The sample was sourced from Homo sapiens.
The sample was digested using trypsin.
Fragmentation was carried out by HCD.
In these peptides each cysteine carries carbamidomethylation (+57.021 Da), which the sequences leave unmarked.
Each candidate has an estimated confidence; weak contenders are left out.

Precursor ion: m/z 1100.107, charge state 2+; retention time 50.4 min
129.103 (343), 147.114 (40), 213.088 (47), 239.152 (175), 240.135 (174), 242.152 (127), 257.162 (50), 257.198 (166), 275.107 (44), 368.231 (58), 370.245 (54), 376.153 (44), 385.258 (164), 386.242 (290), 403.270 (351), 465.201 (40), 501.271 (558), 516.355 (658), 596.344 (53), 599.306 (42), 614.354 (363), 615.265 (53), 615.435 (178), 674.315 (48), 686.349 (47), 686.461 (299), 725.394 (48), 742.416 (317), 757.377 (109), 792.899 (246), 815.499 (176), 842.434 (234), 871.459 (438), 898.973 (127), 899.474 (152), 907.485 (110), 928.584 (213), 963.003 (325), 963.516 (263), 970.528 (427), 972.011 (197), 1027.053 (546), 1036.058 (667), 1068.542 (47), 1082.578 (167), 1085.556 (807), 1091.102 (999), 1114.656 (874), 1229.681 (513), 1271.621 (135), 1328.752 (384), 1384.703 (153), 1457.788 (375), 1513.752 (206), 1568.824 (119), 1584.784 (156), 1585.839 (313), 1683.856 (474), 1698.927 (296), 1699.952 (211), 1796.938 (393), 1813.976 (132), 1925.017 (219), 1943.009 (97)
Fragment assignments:
147.114 → y1 +K
403.270 → y3 +QK
516.355 → y4 +L
686.461 → y6 +AV
815.499 → y7 +E
928.584 → y8 +I
1114.656 → y10 +GE
1229.681 → y11 +D
1328.752 → y12 +V
1457.788 → y13 +E
1585.839 → y14 +Q
1698.927 → y15 +L
1813.976 → y16 +D
907.485 → y16^2
1943.009 → y17 +E
972.011 → y17^2
1036.058 → y18^2 +K
257.198 → b2 +KK
386.242 → b3 +E
501.271 → b4 +D
614.354 → b5 +L
742.416 → b6 +Q
871.459 → b7 +E
970.528 → b8 +V
1085.556 → b9 +D
1271.621 → b11 +GE
1384.703 → b12 +I
1513.752 → b13 +E
757.377 → b13^2
1584.784 → b14 +A
792.899 → b14^2
1683.856 → b15 +V
842.434 → b15^2
1796.938 → b16 +L
898.973 → b16^2
1925.017 → b17 +Q
963.003 → b17^2
1027.053 → b18^2 +K
129.103 → y1-18
385.258 → y3-18
1568.824 → y14-17
368.231 → b3-18
596.344 → b5-18
725.394 → b6-17
1091.102 → precursor-18^2
242.152 → internal LQ
257.162 → internal QK
370.245 → internal LQK
899.474 → b16^2 13C
What it could be:
1) KKEDLQEVDGEIEAVLQKK - secure, 99%
Modified residues: none | Formula: C95H163N25O34 | Calculated mass: 2198.1794 Da | Source protein: Nuclear valosin-containing protein-like (NVL, O15381) | Protein positions: 231-249 | Neutral mass: 2198.199 Da | Order not fixed by the main ion series: G10-E11